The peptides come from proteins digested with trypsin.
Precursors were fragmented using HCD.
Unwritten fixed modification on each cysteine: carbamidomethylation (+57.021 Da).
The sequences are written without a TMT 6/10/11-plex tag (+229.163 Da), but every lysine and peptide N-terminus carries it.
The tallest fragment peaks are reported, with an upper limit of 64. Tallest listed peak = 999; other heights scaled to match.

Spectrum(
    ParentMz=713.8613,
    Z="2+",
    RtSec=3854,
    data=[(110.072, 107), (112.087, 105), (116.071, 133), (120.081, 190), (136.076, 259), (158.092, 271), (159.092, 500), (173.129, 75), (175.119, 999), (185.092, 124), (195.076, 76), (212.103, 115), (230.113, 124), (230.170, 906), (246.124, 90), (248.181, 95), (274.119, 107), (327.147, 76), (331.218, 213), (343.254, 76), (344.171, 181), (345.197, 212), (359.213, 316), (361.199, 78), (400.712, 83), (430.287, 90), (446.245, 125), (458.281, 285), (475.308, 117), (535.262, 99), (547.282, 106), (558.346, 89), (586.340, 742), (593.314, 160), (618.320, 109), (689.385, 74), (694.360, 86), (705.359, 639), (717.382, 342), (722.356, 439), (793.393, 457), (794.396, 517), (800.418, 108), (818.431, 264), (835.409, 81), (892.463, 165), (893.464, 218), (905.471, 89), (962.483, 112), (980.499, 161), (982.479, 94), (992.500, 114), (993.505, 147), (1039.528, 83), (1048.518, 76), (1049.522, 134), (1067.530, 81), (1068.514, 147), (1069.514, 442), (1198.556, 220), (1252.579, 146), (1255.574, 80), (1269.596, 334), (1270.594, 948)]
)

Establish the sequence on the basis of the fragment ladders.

The precursor's neutral mass is 1425.708 Da, given m/z 713.8613 and charge 2+.

y fragments, read from the C-terminus, starting with one water and one proton (19.018):
y1 175.119: +156.101 = R
y2 361.199: +186.080 = W
y4 535.262: +174.063 = maybe S + S
y 1068.514: +533.252 = an unresolved gap
Last y ion to MH+: 358.20 = E with the terminal +229.16

The b-ion series, read from the N-terminus, with a start of 1.007 (one proton):
b1 359.213: +358.206 = E with the terminal +229.16
b2 446.245: +87.032 = S
b3 593.314: +147.069 = F
b4 722.356: +129.042 = E
b5 793.393: +71.037 = A
b6 892.463: +99.070 = V

Sequence with mass gaps: ESFEAV[174.063]WR.

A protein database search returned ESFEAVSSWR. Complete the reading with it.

SS weighs 174.064, for the gap of 174.063.
Calculated mass 1425.709 Da; observed 1425.708 Da.

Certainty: 99%
Peak identities:
  112.087 R-NH3 immonium
  120.081 F immonium
  158.092 y1-NH3
  159.092 W immonium
  175.119 y1
  230.170 whole tag
  331.218 a1
  344.171 y2-NH3
  359.213 b1
  361.199 y2
  446.245 b2
  535.262 y4
  593.314 b3
  694.360 a4
  722.356 b4
  793.393 b5
  892.463 b6
  1048.518 b8-H2O
  1068.514 y9